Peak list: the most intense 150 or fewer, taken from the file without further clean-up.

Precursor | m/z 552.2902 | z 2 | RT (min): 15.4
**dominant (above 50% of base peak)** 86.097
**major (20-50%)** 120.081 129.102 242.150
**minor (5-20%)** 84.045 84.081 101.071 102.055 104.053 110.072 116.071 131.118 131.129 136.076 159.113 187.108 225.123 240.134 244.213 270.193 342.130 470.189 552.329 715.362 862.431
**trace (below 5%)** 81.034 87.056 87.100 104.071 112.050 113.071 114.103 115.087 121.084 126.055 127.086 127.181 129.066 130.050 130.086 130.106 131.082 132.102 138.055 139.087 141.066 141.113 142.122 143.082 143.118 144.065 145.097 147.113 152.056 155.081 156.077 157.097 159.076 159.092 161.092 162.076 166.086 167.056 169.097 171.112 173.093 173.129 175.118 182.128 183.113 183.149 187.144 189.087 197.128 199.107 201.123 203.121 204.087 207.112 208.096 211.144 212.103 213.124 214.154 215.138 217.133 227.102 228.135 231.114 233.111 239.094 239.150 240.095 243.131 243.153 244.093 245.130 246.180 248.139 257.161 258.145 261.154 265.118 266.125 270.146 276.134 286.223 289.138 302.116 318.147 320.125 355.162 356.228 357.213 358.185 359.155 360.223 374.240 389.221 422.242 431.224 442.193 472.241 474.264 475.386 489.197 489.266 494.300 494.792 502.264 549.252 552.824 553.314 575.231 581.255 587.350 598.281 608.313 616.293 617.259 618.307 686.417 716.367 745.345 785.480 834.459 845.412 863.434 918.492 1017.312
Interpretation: IQFPEDQKV - 99%
Molecular formula: C50H78N12O16 | Calculated monoisotopic mass: 1102.5659 Da | Error: -0.0 ppm | Bonds covered: 6 of 8 | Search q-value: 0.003 | From protein: Myosin light chain kinase, smooth muscle (MYLK, Q15746) | Protein's organism: Homo sapiens | Observed mass: 1102.566 Da | Stretches of unproven order: I1-Q2, K8-V9
Assignments: 84.045 immonium E-H2O, 84.081 immonium K-NH3, 86.097 immonium L/I, 87.100 immonium L/I iso1, 101.071 immonium Q, 102.055 immonium E, 120.081 immonium F, 121.084 immonium F iso1, 214.154 a2, 225.123 b2-NH3, 242.150 b2, 243.153 b2 iso1, 246.180 y2, 342.130 int PED, 356.228 y3-H2O, 357.213 y3-NH3, 358.185 y6++, 374.240 y3, 389.221 b3, 470.189 int PEDQ, 472.241 y4-NH3, 489.197 int FPED, 489.266 y4, 598.281 b5-NH3, 618.307 y5, 715.362 y6, 716.367 y6 iso1, 845.412 y7-NH3, 862.431 y7, 863.434 y7 iso1

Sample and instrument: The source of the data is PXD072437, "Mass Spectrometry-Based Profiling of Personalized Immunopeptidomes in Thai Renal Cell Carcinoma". The sample derives from Homo sapiens. Sample conditions: material: kidney tumour tissue; clinical group: renal cell carcinoma; extract: HLA class I immunopeptides (W6/32 immunoprecipitation); fraction: 2. No protease step here; the peptides were measured undigested. Spectra from Q Exactive HF.